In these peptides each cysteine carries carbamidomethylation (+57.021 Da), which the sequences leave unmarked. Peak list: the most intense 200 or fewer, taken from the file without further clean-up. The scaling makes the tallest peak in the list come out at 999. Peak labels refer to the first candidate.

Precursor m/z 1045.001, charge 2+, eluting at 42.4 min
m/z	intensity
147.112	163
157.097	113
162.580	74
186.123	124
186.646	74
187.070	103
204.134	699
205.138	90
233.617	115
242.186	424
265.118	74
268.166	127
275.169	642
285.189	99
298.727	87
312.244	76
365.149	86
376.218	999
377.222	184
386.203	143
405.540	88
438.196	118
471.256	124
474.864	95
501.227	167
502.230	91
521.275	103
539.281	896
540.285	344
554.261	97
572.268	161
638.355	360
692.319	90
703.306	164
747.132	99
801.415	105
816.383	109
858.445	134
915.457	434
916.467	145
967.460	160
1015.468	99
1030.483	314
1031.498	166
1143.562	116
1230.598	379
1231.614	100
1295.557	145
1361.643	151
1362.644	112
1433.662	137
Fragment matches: y1 (147.11); y2 (204.13); y3 (275.17); y4 (376.22); y5 (539.28); y6 (638.36); y7 (801.42); y8 (858.45); y9 (915.46); y10 (1030.48); y11 (1143.56); y12 (1230.60); y13 (1361.64); b1 (157.10); b2 (285.19); b4 (471.26); y2-H2O (186.12); y5-H2O (521.28); b2-NH3 (268.17); int. GE (187.07); int. YT (265.12); int. KGEA (386.20); y2 13C (205.14); y4 13C (377.22); y5 13C (540.29); y9 13C (916.47); y13 13C (1362.64)
Possible sequences:
1. (carb)-LKGEADAMSLDGGYVYTAGK - almost certain, 99%
Calculated monoisotopic mass: 2087.9834 Da | Protein's organism: Homo sapiens | Observed mass: 2087.987 Da | Order not fixed by the main ion series: G3-E4, A5-A7

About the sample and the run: Taxon: Homo sapiens. Sample details: material: lung tissue; clinical group: lung squamous cell carcinoma tumor; method: label-free LC-MS/MS, Q Exactive, basic reversed-phase fractionation; fraction: bRPLC fraction 02. Fragmentation technique: HCD.